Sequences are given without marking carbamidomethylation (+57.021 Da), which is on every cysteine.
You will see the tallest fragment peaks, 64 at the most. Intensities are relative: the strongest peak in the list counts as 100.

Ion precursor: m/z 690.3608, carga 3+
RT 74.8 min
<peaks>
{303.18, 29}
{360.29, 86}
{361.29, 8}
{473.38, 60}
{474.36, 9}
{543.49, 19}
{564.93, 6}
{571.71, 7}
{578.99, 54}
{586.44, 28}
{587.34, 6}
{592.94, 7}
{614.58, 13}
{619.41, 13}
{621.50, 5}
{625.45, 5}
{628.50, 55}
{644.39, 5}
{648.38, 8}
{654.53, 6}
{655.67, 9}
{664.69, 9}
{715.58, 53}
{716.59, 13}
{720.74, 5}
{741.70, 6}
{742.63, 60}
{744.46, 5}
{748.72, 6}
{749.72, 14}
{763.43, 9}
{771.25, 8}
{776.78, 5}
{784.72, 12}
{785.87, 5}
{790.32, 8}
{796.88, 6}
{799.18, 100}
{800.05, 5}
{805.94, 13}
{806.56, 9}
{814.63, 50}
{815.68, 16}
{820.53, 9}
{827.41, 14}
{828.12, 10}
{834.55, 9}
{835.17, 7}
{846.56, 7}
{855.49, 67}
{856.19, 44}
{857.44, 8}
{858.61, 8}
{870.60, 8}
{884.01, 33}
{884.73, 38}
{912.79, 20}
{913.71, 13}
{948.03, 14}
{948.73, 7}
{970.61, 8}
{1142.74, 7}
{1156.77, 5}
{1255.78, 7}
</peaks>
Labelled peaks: 303.18 = y3 | 360.29 = y4 | 361.29 = y4 iso1 | 473.38 = y5 | 474.36 = y5 iso1 | 543.49 = b10²⁺ | 578.99 = b11²⁺ | 586.44 = y6 | 587.34 = y6 iso1 | 619.41 = b12-H2O²⁺ | 628.50 = b12²⁺ | 654.53 = y13-H2O²⁺ | 715.58 = y7 | 716.59 = y7 iso1 | 742.63 = b14²⁺ | 744.46 = b7 | 799.18 = b15²⁺ | 814.63 = y8 | 815.68 = y8 iso1 | 846.56 = b16-H2O²⁺ | 855.49 = b16²⁺ | 857.44 = b8 | 884.01 = b17²⁺ | 912.79 = b18²⁺ | 948.03 = b19²⁺ | 970.61 = b9 | 1156.77 = b11 | 1255.78 = b12
What it could be:
  ASFHDDALLDAVVELIGGAR (99%)
Formula: C91H145N25O30; Error: +0.8 ppm; Explained intensity: 70%; Backbone bonds with an ion: 13 of 19; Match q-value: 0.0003; Neutral mass: 2068.061 Da

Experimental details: The sample was digested using trypsin. Fragment masses are of low resolution, good to about 0.5 m/z.